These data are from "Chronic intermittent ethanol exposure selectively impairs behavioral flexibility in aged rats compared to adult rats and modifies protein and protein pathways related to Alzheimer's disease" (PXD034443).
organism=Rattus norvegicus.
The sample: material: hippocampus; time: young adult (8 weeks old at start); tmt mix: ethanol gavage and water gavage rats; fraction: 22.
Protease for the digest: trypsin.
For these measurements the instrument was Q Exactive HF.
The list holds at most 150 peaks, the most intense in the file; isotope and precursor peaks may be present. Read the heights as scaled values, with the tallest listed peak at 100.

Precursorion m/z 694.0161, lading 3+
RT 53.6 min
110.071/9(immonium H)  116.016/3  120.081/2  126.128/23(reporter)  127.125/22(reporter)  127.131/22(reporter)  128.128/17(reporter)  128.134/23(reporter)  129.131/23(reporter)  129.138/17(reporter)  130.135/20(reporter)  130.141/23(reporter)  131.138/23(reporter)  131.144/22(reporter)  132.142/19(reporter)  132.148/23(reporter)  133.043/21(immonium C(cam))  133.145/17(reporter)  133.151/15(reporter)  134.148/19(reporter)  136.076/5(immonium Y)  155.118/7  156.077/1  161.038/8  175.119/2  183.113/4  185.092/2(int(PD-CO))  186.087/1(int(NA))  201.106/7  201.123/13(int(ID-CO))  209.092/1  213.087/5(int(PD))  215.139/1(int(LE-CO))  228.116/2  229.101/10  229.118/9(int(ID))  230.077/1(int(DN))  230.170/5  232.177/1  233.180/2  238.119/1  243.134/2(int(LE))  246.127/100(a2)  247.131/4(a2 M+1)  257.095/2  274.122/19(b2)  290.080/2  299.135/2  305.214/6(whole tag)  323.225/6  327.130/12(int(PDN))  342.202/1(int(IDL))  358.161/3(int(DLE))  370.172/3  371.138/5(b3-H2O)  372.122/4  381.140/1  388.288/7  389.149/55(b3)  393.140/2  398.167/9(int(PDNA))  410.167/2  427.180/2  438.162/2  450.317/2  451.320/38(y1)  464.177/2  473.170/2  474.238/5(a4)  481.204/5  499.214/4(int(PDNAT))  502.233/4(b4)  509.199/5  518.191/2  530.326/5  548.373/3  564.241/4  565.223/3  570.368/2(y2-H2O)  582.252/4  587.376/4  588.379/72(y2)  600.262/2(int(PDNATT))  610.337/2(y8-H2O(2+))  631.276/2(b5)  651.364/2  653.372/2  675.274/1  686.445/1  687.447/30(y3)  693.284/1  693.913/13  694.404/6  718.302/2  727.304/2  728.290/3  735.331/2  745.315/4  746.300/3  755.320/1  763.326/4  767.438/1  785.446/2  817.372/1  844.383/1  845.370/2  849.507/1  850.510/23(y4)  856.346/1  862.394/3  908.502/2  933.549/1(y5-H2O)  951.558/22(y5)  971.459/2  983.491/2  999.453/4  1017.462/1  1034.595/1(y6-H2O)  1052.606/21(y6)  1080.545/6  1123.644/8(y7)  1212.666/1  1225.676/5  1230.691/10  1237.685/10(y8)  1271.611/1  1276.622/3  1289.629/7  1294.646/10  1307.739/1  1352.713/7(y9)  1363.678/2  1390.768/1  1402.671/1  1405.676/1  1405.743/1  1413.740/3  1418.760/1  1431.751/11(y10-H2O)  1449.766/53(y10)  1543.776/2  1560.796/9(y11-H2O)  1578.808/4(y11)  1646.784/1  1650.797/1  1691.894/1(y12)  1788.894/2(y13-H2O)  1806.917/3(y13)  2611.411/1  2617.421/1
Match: C(cam)IDLEPDNATTYVHK(tmtpro)
Estimated confidence: 99%
Mods: carbamidomethylation on C1 and a TMTpro tag on K15
Chemical formula: C84[13C]7H143N21[15N]2O30S
Theoretical neutral mass: 2079.0267 Da
Precursor mass error: -0.1 ppm
Share of listed intensity explained: 78%
Cleavages seen: 13 of 14
Source protein: Mitochondrial import receptor subunit TOM70 (Tomm70, Q75Q39)
Location: 504-518